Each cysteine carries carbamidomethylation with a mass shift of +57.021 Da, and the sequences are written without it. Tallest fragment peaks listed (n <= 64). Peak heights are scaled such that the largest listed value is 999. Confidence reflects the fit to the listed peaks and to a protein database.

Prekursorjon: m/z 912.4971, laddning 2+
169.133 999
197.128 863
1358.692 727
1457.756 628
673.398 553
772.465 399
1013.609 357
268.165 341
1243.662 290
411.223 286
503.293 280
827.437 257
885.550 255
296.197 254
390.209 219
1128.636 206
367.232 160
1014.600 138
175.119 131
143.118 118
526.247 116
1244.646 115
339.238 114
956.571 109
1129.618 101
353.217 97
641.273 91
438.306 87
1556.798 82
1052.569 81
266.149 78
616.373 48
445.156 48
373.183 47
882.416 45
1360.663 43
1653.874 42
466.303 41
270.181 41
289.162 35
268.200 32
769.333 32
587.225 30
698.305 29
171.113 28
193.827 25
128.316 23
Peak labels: 175.119: y1 +R; 289.162: y2 +N; 390.209: y3 +T; 503.293: y4 +I; 616.373: y5 +I; 673.398: y6 +G; 772.465: y7 +V; 885.550: y8 +L; 1013.609: y10 +GA; 1128.636: y11 +D; 1243.662: y12 +D; 1358.692: y13 +D; 1457.756: y14 +V; 1653.874: y16 +PV; 827.437: y16^2; 171.113: b2 +GL; 268.165: b3 +P; 367.232: b4 +V; 466.303: b5 +V; 373.183: y3-NH3; 143.118: a2; 339.238: a4; 438.306: a5; 169.133: int PV-CO; 197.128: int PV; 270.181: int LVG; 296.197: int PVV; 411.223: int PVVD; 445.156: int VDDD; 526.247: int PVVDD; 641.273: int PVVDDD
Call: GLPVVDDDGALVGIITNR
Confidence in the match: 0.99
PTMs: none; Chemical formula: C79H134N22O27; Calculated mass: 1822.9789 Da; Intensity explained: 88%; Backbone bonds with an ion: 15 of 17; Cleavage: one end was not made by the enzyme

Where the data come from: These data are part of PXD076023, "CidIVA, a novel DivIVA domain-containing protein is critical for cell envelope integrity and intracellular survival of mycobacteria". The sample was digested using trypsin. Data were collected with HCD fragmentation on orbitrap.